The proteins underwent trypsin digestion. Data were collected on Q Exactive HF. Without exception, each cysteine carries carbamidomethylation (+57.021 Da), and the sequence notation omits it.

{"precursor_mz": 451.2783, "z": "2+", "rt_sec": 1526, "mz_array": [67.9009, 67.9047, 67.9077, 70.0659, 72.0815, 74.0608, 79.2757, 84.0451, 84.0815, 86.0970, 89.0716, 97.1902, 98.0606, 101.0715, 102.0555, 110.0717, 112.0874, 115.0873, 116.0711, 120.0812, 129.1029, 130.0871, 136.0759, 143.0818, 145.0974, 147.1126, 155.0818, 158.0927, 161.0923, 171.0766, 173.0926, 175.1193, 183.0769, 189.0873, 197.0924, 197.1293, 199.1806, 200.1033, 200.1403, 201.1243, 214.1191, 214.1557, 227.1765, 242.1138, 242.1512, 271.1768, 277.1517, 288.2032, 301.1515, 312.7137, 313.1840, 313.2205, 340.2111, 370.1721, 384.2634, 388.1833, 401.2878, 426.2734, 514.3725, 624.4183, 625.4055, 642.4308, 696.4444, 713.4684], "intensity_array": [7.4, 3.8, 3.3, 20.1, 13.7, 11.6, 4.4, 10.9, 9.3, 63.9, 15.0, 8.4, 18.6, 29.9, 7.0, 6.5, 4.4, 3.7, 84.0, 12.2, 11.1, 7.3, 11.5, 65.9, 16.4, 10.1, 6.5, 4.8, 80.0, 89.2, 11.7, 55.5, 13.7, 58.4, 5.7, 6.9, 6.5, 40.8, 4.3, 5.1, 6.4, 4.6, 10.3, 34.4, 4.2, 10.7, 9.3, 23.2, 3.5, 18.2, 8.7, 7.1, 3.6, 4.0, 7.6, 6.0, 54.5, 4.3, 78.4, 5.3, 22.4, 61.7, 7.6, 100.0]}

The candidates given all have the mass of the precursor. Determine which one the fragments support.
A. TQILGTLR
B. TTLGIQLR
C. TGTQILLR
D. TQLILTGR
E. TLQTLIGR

Final answer: C, TGTQILLR.

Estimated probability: 0.99
Fragment annotation:
a1: 74.0608
Q-NH3 immonium: 84.0451
L/I immonium: 86.0970
Q immonium: 101.0715
R-NH3 immonium: 112.0874
y1-NH3: 158.0927
y1: 175.1193
b3-H2O: 242.1138
y2-NH3: 271.1768
y2: 288.2032
b4-H2O: 370.1721
y3-NH3: 384.2634
b4: 388.1833
y3: 401.2878
y4: 514.3725
y5-NH3: 625.4055
y5: 642.4308